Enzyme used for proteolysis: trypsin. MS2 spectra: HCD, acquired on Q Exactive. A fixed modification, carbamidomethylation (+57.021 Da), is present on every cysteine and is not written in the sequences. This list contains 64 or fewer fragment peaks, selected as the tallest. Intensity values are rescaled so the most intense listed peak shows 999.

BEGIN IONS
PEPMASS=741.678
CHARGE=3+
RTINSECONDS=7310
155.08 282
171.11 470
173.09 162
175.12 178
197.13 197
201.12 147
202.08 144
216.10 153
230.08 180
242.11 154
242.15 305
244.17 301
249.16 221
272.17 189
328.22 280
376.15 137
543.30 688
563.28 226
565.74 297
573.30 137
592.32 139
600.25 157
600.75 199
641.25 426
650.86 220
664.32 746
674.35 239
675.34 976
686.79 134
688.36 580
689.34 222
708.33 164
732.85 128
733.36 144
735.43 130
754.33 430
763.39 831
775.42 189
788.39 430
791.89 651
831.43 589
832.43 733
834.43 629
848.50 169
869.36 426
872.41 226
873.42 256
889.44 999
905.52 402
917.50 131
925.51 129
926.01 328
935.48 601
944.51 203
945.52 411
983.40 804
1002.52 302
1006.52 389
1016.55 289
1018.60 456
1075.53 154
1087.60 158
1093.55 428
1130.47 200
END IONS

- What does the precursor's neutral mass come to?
  Multiplying (m/z − 1.00728) by 3 gives a neutral mass of 2222.012 Da.

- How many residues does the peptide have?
  21 amino acid residues.

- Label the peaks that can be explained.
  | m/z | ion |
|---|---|
| 563.28 | y5 |
| 664.32 | y6 +T |
| 763.39 | y7 +V |
| 834.43 | y8 +A |
| 935.48 | y9 +T |
| 1006.52 | y10 +A |
| 1093.55 | y11 +S |
| 791.89 | y15^2 |
| 641.25 | b6 |
| 754.33 | b7 +I |
| 869.36 | b8 +D |
| 983.40 | b9 +N |
| 1130.47 | b10 +F |
| 565.74 | b10^2 |
| 1075.53 | y11-18 |
| 600.25 | b11-18^2 |
| 600.75 | b11-17^2 |
| 686.79 | b13-17^2 |

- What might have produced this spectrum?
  {"HTDATDIDNFSATAVTNNSTK": "99%"}

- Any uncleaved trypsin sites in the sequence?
  Missed sites: 0.